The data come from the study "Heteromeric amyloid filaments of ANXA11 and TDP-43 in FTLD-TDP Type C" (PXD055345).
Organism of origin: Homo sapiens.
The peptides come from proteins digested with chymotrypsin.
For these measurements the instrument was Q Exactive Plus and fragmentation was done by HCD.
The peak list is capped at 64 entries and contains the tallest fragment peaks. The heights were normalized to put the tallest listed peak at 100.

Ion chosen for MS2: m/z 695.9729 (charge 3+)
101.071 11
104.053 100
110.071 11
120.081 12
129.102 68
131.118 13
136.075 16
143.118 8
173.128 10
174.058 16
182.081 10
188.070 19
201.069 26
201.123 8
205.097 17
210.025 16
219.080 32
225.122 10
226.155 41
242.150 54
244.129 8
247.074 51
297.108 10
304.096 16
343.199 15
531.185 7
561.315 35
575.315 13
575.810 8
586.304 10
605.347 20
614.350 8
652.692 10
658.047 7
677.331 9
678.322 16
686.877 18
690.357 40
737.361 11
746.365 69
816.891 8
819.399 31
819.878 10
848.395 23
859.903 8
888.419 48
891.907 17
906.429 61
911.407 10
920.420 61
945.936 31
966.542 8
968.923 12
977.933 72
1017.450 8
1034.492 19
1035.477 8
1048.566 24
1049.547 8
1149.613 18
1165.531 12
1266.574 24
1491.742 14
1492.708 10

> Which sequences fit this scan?
MDGSGM[Oxidation]PKTMQSEETRVW
Assignment confidence: 0.99

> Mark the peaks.
101.071 [imm(Q)]; 104.053 [imm(M)]; 205.097 [y1]; 219.080 [a2]; 226.155 [PK internal]; 247.074 [b2]; 304.096 [b3]; 531.185 [b6-64]; 561.315 [y4]; 586.304 [PKTMQ internal]; 690.357 [y5]; 737.361 [y12-18(2+)]; 746.365 [y12(2+)]; 819.399 [y6]; 819.878 [y13(2+)]; 848.395 [y14(2+)]; 888.419 [y7-18]; 891.907 [y15(2+)]; 906.429 [y7]; 911.407 [y16-18(2+)]; 920.420 [y16(2+)]; 945.936 [y17-64(2+)]; 968.923 [y17-18(2+)]; 977.933 [y17(2+)]; 1034.492 [y8]; 1165.531 [y9]; 1266.574 [y10]

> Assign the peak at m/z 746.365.
m/z 746.365: y12(2+), the last 12 residues (PKTMQSEETRVW), charge 2+.

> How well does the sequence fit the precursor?
Error +0.2 ppm vs. calculated m/z 695.9728.